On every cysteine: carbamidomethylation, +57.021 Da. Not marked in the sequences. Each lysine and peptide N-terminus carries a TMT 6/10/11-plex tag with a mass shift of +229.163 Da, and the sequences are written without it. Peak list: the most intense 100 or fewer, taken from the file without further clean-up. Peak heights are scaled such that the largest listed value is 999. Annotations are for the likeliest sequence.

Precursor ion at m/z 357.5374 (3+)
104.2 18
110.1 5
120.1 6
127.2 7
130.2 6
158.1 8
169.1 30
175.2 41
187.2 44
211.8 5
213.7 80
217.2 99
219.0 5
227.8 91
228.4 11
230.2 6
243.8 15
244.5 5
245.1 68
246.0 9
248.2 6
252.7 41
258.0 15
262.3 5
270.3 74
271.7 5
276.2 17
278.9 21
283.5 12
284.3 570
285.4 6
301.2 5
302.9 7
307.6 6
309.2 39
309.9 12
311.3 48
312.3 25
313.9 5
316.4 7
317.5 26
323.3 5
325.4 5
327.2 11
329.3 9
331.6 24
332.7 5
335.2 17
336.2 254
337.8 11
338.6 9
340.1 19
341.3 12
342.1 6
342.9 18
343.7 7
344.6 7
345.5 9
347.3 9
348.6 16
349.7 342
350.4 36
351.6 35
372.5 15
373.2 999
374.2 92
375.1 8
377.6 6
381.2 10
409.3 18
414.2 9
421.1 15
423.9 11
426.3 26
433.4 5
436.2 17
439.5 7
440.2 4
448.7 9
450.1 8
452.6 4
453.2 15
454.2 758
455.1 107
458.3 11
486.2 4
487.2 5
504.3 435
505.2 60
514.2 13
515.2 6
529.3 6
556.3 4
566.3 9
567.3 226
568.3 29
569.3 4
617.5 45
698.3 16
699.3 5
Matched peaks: 175.2 -> y1; 187.2 -> y3++; 227.8 -> b2++; 252.7 -> y4++; 284.3 -> b3++; 309.2 -> y5++; 349.7 -> b4++; 373.2 -> y3; 374.2 -> y3 13C; 426.3 -> a2; 454.2 -> b2; 455.1 -> b2 13C; 504.3 -> y4; 505.2 -> y4 13C; 567.3 -> b3; 568.3 -> b3 13C
Ranked matches:
  SHIMPTR [near certain, 99%]
Formula: C43[13C]4H80N13[15N]O12S; Calculated mass: 1069.5905 Da; Precursor mass error: -0.2 ppm; Intensity explained: 72%; Bond coverage: 4 of 6; Protein: 60S ribosomal protein RL27 (PAPYR_1098, A0ABQ8UVH3); Residues: 77-83; Precursor neutral mass: 1069.590 Da; Cleavage: one end was not made by the enzyme; Residues whose order the peaks leave open: S1-H2, P5-T6

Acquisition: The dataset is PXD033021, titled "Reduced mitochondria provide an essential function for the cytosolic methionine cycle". The sample material stems from Paratrimastix pyriformis. Experimental condition: material: cells; tmt channels: differential centrifugation subcellular fractions (LOPIT). The digestion used trypsin. Spectra were recorded on Orbitrap Fusion using CID fragmentation. The fragment scans are low resolution (about ±0.5 m/z).